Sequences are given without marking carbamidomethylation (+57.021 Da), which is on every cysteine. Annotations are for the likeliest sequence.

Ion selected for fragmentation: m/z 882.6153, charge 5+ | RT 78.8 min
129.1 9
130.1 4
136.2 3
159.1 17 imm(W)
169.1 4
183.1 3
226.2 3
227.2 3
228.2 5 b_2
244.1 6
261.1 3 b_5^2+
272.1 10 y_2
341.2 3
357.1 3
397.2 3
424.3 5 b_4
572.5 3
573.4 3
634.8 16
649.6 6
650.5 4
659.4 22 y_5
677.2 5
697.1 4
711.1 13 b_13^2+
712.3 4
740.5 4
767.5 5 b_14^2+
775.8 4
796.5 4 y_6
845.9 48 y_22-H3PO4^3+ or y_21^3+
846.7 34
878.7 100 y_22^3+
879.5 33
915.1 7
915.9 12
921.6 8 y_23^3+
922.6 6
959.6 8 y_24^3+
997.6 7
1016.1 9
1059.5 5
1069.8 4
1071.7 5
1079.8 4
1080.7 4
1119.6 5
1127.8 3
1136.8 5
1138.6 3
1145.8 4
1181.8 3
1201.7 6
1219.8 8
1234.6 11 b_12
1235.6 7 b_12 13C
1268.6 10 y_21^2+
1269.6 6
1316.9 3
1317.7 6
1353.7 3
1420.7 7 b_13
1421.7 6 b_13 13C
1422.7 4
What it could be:
- KVPVPEGLDLDAWINEPPSDSES[+79.9663]EDEKPKAIFHEEEPR (prob. 30%)
- KVPVPEGLDLDAWINEPPSDS[+79.9663]ESEDEKPKAIFHEEEPR (prob. 30%)
- KVPVPEGLDLDAWINEPPS[+79.9663]DSESEDEKPKAIFHEEEPR (prob. 20%)
Same sequence; the site is what is uncertain.
Organism: Mus musculus

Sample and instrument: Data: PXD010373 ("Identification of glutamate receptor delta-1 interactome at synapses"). The specimen is from Mus musculus. Sample details: strain: Swiss; material: brain synaptic membrane fraction; time: postnatal day 15; extract: immunoprecipitation, on-bead tryptic digest. Digestion enzyme: trypsin. MS/MS on Orbitrap Fusion Lumos, fragmentation by HCD. The fragment scans are low resolution (about ±0.5 m/z).